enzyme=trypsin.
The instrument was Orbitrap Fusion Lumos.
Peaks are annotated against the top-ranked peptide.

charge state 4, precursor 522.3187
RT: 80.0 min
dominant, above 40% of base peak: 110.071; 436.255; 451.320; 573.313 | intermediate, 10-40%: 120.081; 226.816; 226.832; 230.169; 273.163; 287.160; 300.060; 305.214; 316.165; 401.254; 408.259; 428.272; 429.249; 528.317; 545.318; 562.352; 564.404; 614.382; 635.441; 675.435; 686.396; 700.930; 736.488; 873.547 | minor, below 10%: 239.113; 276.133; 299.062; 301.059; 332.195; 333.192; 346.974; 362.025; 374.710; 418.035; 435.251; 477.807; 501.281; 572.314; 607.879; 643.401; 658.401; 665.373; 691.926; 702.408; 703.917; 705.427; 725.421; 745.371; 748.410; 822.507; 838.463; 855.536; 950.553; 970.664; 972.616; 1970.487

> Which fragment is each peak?
451.32 y1
564.40 y2
635.44 y3
736.49 y4
873.55 y5
972.62 y6
700.93 y10++
436.26 b1
573.31 b2
287.16 b2++
686.40 b3
501.28 b6++
855.54 y5-H2O
428.27 y5-H2O++
477.81 y6-H2O++
607.88 y8-H2O++
643.40 y9-H2O++
691.93 y10-H2O++
408.26 a1
545.32 a2
658.40 a3
239.11 internal-HT
316.17 internal-PAF
332.20 internal-AFL
429.25 internal-IPAF
528.32 internal-PAFLV
665.37 internal-PAFLVH
110.07 imm H
120.08 imm F
305.21 cleaved tag

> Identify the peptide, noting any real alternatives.
[+304.2071]-MHIPAFLVHTALK[+304.2071]
Probability correct: 0.99